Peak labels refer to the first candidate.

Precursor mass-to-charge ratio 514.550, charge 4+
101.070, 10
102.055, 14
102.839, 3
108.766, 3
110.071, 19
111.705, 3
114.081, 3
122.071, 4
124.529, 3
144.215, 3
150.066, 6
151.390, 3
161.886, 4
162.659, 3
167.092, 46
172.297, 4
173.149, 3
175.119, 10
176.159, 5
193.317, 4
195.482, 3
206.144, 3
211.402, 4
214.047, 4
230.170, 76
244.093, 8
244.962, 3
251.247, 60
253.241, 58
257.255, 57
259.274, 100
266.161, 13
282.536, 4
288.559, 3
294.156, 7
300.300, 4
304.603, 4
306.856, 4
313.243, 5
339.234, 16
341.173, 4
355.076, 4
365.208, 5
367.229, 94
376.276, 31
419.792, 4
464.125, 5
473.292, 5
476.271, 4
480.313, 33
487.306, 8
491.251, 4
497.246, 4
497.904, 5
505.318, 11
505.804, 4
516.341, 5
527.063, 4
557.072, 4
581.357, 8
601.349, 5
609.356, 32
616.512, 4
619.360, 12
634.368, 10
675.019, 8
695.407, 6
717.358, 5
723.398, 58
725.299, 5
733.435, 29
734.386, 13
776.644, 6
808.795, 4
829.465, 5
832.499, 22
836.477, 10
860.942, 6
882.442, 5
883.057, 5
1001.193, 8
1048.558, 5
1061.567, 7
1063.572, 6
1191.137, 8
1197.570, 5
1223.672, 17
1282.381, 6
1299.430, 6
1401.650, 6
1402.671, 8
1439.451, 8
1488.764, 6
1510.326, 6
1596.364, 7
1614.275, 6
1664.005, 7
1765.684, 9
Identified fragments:
m/z 101.070: immonium Q
m/z 102.055: immonium E
m/z 110.071: immonium H
m/z 230.170: intact tag
m/z 339.234: a1
m/z 367.229: b1
m/z 376.276: y1
m/z 480.313: b2
m/z 487.306: y2-18
m/z 505.318: y2
m/z 581.357: a3
m/z 601.349: y3-18
m/z 609.356: b3
m/z 619.360: y3
m/z 695.407: a4
m/z 717.358: y4-17
m/z 723.398: b4
m/z 734.386: y4
m/z 836.477: b5
Matches: {"(tmt)-HLENLQK(tmt)DNEK(tmt)": "99%"}
Modifications: a TMT 6/10/11-plex tag on the N-terminus, a TMT 6/10/11-plex tag on K7 and a TMT 6/10/11-plex tag on K11
Formula: C81[13C]12H154N21[15N]3O27
Monoisotopic mass: 2054.1729 Da
Share of listed intensity explained: 38%
Neutral mass: 2054.171 Da

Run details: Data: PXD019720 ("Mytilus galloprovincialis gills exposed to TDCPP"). Organism of origin: Mytilus galloprovincialis. Protease: trypsin. Analysis was carried out on LTQ Orbitrap Elite.